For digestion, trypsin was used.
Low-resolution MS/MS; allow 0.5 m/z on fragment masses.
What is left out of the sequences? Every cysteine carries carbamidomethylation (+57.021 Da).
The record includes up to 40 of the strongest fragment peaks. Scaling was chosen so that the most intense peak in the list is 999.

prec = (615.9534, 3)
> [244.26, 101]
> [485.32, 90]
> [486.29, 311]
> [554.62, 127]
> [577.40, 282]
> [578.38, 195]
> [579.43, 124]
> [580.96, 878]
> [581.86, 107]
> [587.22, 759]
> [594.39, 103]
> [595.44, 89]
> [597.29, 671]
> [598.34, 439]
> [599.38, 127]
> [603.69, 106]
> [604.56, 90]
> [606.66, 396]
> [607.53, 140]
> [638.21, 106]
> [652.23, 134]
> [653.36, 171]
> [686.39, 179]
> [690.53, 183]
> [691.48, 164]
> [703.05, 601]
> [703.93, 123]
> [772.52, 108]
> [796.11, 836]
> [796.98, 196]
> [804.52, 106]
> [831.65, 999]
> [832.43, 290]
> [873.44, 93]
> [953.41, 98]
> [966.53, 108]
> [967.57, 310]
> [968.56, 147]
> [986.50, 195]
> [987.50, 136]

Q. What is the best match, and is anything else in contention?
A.
#1 SPAWEDGRDFYDFIK: firm, 99%

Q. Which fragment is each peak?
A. y9²⁺ = 580.96 | y14³⁺ = 587.22 | y10²⁺ = 638.21 | b6 = 686.39 | y11²⁺ = 703.05 | y12²⁺ = 796.11 | y13²⁺ = 831.65